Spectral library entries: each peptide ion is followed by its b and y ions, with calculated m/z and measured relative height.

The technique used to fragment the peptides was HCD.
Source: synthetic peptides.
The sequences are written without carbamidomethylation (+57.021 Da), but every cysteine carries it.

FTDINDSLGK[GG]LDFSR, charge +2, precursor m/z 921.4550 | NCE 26
[175.119,8%] <y1>;
[249.123,10%] <b2>;
[262.151,17%] <y2>;
[364.150,59%] <b3>;
[409.219,25%] <y3>;
[477.234,16%] <b4>;
[524.246,42%] <y4>;
[591.277,10%] <b5>;
[637.330,45%] <y5>;
[683.341,13%] <y11++>;
[706.304,13%] <b6>;
[739.884,20%] <y12++>;
[793.336,10%] <b7>;
[797.397,37%] <y13++>;
[847.921,15%] <y14++>;
[879.468,26%] <y6>;
[906.420,7%] <b8>;
[936.490,100%] <y7>;
[1049.574,29%] <y8>;
[1136.606,50%] <y9>;
[1205.580,17%] <b10>;
[1251.633,45%] <y10>;
[1318.664,12%] <b11>;
[1365.676,90%] <y11>;
[1593.787,6%] <y13>

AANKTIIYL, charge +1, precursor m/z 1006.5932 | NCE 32
[143.081,8%] <b2>;
[257.124,32%] <b3>;
[295.165,6%] <y2>;
[385.219,66%] <b4>;
[486.267,100%] <b5>;
[599.351,83%] <b6>;
[712.435,61%] <b7>;
[875.499,19%] <b8>

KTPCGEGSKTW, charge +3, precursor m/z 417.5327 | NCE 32
[205.097,38%] <y1>;
[230.150,75%] <b2>;
[261.140,8%] <y4++>;
[306.145,67%] <y2>;
[327.203,25%] <b3>;
[434.240,46%] <y3>;
[487.233,17%] <b4>;
[511.224,12%] <y9++>;
[521.272,29%] <y4>;
[544.255,25%] <b5>;
[578.293,100%] <y5>;
[707.336,8%] <y6>;
[764.357,21%] <y7>

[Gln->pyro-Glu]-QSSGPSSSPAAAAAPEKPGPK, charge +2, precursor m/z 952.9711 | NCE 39
[147.113,2%] <y1>;
[244.166,18%] <y2>;
[286.103,2%] <b3>;
[301.187,16%] <y3>;
[343.125,23%] <b4>;
[398.240,100%] <y4>;
[440.178,7%] <b5>;
[526.335,21%] <y5>;
[527.210,19%] <b6>;
[602.838,1%] <y13++>;
[655.377,2%] <y6>;
[752.430,46%] <y7>;
[823.467,15%] <y8>;
[894.504,12%] <y9>;
[965.541,10%] <y10>;
[1036.579,8%] <y11>;
[1107.616,4%] <y12>;
[1204.668,17%] <y13>;
[1291.700,4%] <y14>;
[1378.733,1%] <y15>

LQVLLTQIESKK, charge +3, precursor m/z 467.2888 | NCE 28
[147.113,6%] <y1>;
[242.150,55%] <b2>;
[275.208,2%] <y2>;
[302.687,4%] <y5++>;
[341.218,16%] <b3>;
[362.240,11%] <y3>;
[366.716,2%] <y6++>;
[417.240,12%] <y7++>;
[454.302,10%] <b4>;
[473.782,27%] <y8++>;
[491.282,20%] <y4>;
[530.324,39%] <y9++>;
[567.386,6%] <b5>;
[579.858,100%] <y10++>;
[604.366,24%] <y5>;
[627.377,1%] <b11++>;
[643.888,21%] <y11++>;
[668.434,2%] <b6>;
[732.425,10%] <y6>;
[796.493,1%] <b7>;
[833.473,22%] <y7>;
[946.557,18%] <y8>;
[1059.641,5%] <y9>

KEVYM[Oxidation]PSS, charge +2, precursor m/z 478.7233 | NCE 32
[106.050,14%] <y1>;
[193.082,10%] <y2>;
[258.145,8%] <b2>;
[260.642,3%] <b4++>;
[290.135,96%] <y3>;
[334.160,32%] <b5++>;
[357.213,28%] <b3>;
[426.202,7%] <b7++>;
[437.170,8%] <y4>;
[520.277,100%] <b4>;
[667.312,96%] <b5>;
[764.365,7%] <b6>;
[851.397,6%] <b7>

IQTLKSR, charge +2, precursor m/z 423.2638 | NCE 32
[175.119,19%] <y1>;
[242.150,16%] <b2>;
[262.151,9%] <y2>;
[343.198,2%] <b3>;
[366.722,7%] <y6++>;
[390.246,13%] <y3>;
[503.330,20%] <y4>;
[604.378,100%] <y5>;
[732.436,26%] <y6>

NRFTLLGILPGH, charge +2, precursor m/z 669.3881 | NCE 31
[156.077,50%] <y1>;
[213.098,11%] <y2>;
[271.151,1%] <b2>;
[310.151,100%] <y3>;
[423.235,11%] <y4>;
[458.274,2%] <b8++>;
[593.341,2%] <y6>;
[632.352,1%] <b5>;
[745.436,3%] <b6>;
[802.457,8%] <b7>;
[915.541,17%] <b8>;
[1028.625,52%] <b9>;
[1182.699,9%] <b11>

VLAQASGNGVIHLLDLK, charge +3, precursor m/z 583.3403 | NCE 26
[147.113,4%] <y1>;
[213.160,46%] <b2>;
[260.197,34%] <y2>;
[284.197,11%] <b3>;
[369.729,1%] <y6++>;
[375.224,4%] <y3>;
[412.255,5%] <b4>;
[488.308,3%] <y4>;
[504.316,1%] <y9++>;
[561.338,2%] <y10++>;
[589.848,9%] <y11++>;
[601.392,4%] <y5>;
[633.364,34%] <y12++>;
[668.883,57%] <y13++>;
[732.912,21%] <y14++>;
[738.451,8%] <y6>;
[744.912,5%] <b15++>;
[768.431,100%] <y15++>;
[798.410,2%] <b9>;
[824.973,9%] <y16++>;
[851.535,8%] <y7>;
[1007.625,3%] <y9>;
[1121.668,1%] <y10>;
[1178.689,3%] <y11>;
[1265.721,4%] <y12>;
[1336.758,4%] <y13>

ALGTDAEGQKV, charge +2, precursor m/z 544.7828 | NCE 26
[185.128,30%] <b2>;
[242.150,6%] <b3>;
[246.181,7%] <y2>;
[343.198,3%] <b4>;
[424.211,1%] <y8++>;
[431.261,8%] <y4>;
[452.722,4%] <y9++>;
[458.225,2%] <b5>;
[486.243,2%] <b10++>;
[509.264,9%] <y10++>;
[560.304,5%] <y5>;
[631.341,8%] <y6>;
[658.304,2%] <b7>;
[746.368,15%] <y7>;
[843.384,3%] <b9>;
[847.416,9%] <y8>;
[904.437,100%] <y9>;
[1017.521,2%] <y10>